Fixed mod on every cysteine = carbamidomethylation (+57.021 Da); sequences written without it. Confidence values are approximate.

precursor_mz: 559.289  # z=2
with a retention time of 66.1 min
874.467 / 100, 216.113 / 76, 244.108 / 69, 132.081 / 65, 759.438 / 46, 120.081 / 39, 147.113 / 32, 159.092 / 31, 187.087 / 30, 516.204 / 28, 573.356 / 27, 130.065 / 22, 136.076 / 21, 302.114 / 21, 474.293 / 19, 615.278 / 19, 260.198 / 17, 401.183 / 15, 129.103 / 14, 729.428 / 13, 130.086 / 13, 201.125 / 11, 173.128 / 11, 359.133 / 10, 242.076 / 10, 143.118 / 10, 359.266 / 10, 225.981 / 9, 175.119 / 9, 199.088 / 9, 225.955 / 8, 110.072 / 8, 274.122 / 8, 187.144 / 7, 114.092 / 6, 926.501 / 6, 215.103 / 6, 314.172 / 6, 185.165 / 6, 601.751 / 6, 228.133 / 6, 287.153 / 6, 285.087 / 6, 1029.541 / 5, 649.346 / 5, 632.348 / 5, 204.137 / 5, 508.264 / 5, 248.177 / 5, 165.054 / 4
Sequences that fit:
  GWDWVDVIK, 99%
PTMs: none; Intensity explained: 55%; Bond coverage: 7 of 8
Labelled peaks:
874.467 / 100 <y7>, 216.113 / 76 <a2>, 244.108 / 69 <b2>, 132.081 / 65 <?>, 759.438 / 46 <y6>, 120.081 / 39 <?>, 147.113 / 32 <y1>, 159.092 / 31 <imm W>, 187.087 / 30 <?>, 516.204 / 28 <?>, 573.356 / 27 <y5>, 130.065 / 22 <?>, 136.076 / 21 <?>, 302.114 / 21 <internal WD>, 474.293 / 19 <y4>, 615.278 / 19 <?>, 260.198 / 17 <y2>, 401.183 / 15 <internal DWV>, 129.103 / 14 <y1-H2O>, 729.428 / 13 <?>, 130.086 / 13 <y1-NH3>, 201.125 / 11 <?>, 173.128 / 11 <?>, 359.133 / 10 <b3>, 242.076 / 10 <?>, 143.118 / 10 <?>, 359.266 / 10 <y3>, 225.981 / 9 <?>, 175.119 / 9 <?>, 199.088 / 9 <?>, 225.955 / 8 <?>, 110.072 / 8 <?>, 274.122 / 8 <?>, 187.144 / 7 <?>, 114.092 / 6 <?>, 926.501 / 6 <?>, 215.103 / 6 <internal VD>, 314.172 / 6 <internal VDV>, 185.165 / 6 <?>, 601.751 / 6 <?>, 228.133 / 6 <?>, 287.153 / 6 <?>, 285.087 / 6 <?>, 1029.541 / 5 <?>, 649.346 / 5 <?>, 632.348 / 5 <?>, 204.137 / 5 <?>, 508.264 / 5 <?>, 248.177 / 5 <?>, 165.054 / 4 <?>

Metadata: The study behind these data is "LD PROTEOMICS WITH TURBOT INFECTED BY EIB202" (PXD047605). Derived from Scophthalmus maximus. Sample conditions: material: liver lipid droplets; time: 48 hours post-injection; treatment: PBS injection (control). Proteolytic enzyme: trypsin. Run on Q Exactive HF, fragmented with HCD.